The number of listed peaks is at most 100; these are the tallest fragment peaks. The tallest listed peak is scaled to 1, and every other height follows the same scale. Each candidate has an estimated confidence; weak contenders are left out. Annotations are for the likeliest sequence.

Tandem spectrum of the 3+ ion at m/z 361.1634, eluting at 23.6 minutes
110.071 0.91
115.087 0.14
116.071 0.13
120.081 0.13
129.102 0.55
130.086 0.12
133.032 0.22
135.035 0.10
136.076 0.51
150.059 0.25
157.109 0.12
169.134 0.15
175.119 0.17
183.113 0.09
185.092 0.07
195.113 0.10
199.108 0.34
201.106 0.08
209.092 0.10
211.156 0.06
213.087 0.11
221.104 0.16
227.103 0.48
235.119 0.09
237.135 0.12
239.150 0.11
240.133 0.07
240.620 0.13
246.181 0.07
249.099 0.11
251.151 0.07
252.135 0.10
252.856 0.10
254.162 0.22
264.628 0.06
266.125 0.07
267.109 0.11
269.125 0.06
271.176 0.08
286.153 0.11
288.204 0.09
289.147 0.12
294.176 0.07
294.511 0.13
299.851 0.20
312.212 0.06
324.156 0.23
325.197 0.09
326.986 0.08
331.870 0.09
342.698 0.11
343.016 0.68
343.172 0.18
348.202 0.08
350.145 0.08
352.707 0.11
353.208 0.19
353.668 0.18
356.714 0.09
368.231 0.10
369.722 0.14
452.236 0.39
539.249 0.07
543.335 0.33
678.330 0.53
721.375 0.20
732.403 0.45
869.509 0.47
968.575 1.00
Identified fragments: 150.059 [y_1] | 286.153 [b_2] | 343.172 [b_3] | 240.620 [b_4++] | 289.147 [b_5++] | 353.668 [b_6++] | 269.125 [b_2-NH3] | 110.071 [imm H]
Rank 1: REGHPEPEM [90%]
Modified residues: none
Formula: C44H68N14O16S
Backbone bonds with an ion: 6 of 8
Protein's organism: Homo sapiens
Residues whose order the peaks leave open: R1-E2, P7-E8

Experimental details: The analysed material came from Homo sapiens. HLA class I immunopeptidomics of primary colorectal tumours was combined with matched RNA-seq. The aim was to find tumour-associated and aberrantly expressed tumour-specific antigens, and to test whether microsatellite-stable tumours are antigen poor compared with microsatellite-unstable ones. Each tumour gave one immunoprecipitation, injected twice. Recorded for this sample: material: primary tumor tissue (large intestine); clinical group: colorectal adenocarcinoma; extract: HLA class I peptides (W6/32 immunoprecipitation). The analysis was done without digesting the sample with a protease. The experiment used Orbitrap Ascend as its mass spectrometer.